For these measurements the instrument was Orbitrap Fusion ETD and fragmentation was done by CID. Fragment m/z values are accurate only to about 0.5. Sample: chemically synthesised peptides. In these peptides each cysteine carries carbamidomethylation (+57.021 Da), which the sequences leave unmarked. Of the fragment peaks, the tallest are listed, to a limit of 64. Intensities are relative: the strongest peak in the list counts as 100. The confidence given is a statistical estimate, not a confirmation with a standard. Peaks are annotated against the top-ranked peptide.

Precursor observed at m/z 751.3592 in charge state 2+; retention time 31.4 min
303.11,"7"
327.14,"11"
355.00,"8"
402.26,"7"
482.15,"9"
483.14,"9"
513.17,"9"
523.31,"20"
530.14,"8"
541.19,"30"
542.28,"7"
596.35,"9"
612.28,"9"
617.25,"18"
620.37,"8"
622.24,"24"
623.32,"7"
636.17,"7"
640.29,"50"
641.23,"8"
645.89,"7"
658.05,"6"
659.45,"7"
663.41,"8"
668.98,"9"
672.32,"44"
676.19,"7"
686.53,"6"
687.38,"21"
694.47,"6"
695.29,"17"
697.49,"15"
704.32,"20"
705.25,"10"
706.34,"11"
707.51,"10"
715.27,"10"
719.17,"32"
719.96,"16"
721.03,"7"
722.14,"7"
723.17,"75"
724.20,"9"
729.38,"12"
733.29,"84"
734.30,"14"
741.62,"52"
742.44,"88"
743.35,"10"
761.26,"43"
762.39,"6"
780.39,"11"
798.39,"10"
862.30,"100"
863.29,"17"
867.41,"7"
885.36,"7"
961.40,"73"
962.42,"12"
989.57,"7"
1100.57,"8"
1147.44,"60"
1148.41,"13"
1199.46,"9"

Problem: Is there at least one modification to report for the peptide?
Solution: Yes: oxidation on M14.

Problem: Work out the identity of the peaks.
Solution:
y2	303.11
y3	402.26
y4	530.14
y5	617.25
y6	704.32
y7	761.26
y8	862.30
y9	961.40
y10	1147.44
y12²⁺	672.32
b4	355.00
b5	541.19
b6	640.29
b8	798.39
b9	885.36
b11	1100.57
b12	1199.46
b13²⁺	668.98
y12-H2O²⁺	663.41
b5-H2O	523.31
b6-H2O	622.24
b8-H2O	780.39
b9-H2O	867.41
a4	327.14
a6	612.28
y4-NH3 or a5	513.17
parent-H2O²⁺	742.44
b5 isotope	542.28
b6-H2O isotope	623.32
b6 isotope	641.23
y6 isotope	705.25
y7 isotope	762.39
y8 isotope	863.29
y9 isotope	962.42
y10 isotope	1148.41

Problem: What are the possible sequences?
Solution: TGPVWVTGSSQVHM(ox)
Chance of being right: 0.99
Alternatives: n/a

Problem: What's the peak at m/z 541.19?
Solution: mz=541.19; ion=b5; description=the first 5 residues (TGPVW), charge 1+

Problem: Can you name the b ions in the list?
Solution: b4, b5, b6, b8, b9, b11, b12 and b13.

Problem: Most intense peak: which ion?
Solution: Ion: y8. m/z: 862.30. Corresponds to the last 8 residues (TGSSQVHM), charge 1+.

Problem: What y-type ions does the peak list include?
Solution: y2, y3, y4, y5, y6, y7, y8, y9, y10 and y12.